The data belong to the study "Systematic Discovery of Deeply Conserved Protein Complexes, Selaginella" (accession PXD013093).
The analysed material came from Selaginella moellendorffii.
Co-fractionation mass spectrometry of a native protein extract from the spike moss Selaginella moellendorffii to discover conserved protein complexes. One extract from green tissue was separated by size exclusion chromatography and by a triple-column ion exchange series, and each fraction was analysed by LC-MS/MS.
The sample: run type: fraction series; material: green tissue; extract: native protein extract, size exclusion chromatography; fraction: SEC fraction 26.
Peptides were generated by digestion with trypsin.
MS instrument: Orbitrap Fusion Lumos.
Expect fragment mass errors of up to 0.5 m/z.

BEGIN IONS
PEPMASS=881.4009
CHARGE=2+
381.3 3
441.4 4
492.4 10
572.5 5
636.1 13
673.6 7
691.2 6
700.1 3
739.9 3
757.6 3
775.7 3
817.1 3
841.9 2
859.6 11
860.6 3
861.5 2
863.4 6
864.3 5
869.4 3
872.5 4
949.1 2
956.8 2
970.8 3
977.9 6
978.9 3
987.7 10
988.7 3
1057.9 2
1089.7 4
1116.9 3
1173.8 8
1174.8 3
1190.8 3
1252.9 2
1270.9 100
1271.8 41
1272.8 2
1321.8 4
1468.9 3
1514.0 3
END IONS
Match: FTDQPGEQWTMFFK
Assignment confidence: near certain
Competing matches: none close
Elemental formula: C83H112N18O23S | Calculated mass: 1760.7868 Da | Precursor error: +0.2 ppm | Intensity explained: 80% | Cleavages seen: 11 of 13 | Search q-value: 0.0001 | Protein: VOC domain-containing protein (SELMODRAFT_229211, D8R2T9) | Residues: 105-118 | Taxon: Selaginella moellendorffii | Order taken from the database: F1-T2, F13-K14
Explained peaks: y3 at 441.4, b4 at 492.4, y10++ at 636.1, y5 at 673.6, y11++ at 700.1, b7 at 775.7, y6 at 859.6, y6 M+1 at 860.6, y7-NH3 at 970.8, y7 at 987.7, y7 M+1 at 988.7, b9 at 1089.7, y8 at 1116.9, y9 at 1173.8, y9 M+1 at 1174.8, b10 at 1190.8, y10-H2O at 1252.9, y10 at 1270.9, y10 M+1 at 1271.8, b11 at 1321.8, b12 at 1468.9, y12 at 1514.0